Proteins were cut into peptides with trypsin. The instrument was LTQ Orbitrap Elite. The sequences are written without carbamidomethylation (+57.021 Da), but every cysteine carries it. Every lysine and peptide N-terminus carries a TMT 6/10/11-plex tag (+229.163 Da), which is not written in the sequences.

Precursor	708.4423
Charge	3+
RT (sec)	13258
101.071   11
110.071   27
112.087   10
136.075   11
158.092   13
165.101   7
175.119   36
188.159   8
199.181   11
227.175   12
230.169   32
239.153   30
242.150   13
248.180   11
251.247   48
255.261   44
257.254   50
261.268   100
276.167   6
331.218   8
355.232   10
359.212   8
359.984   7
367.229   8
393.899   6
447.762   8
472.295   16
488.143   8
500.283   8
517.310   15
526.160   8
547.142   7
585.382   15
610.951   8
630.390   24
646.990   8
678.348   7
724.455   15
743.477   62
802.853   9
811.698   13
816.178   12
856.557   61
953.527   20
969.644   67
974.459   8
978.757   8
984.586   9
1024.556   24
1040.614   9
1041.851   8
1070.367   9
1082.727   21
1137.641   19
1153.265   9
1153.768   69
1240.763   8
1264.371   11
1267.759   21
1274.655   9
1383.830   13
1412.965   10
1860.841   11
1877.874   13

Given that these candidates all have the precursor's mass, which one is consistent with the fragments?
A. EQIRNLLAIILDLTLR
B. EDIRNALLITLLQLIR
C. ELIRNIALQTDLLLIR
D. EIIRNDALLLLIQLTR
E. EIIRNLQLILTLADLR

D, sequence EIIRNDALLLLIQLTR.

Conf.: 99%
Identified fragments: y1 175.119; y2 276.167; y4 517.310; y5 630.390; y6 743.477; y7 856.557; y8 969.644; y9 1082.727; y10 1153.768; b1 359.212; b2 472.295; b3 585.382; b9 1267.759; y1-NH3 158.092; y4-NH3 500.283; b4-NH3 724.455; b6-NH3 953.527; b7-NH3 1024.556; b8-NH3 1137.641; a1 331.218; internal II-CO 199.181; internal II 227.175; internal IQ 242.150; internal LIQ 355.232; imm Q 101.071; imm R-NH3 112.087; tag ion 230.169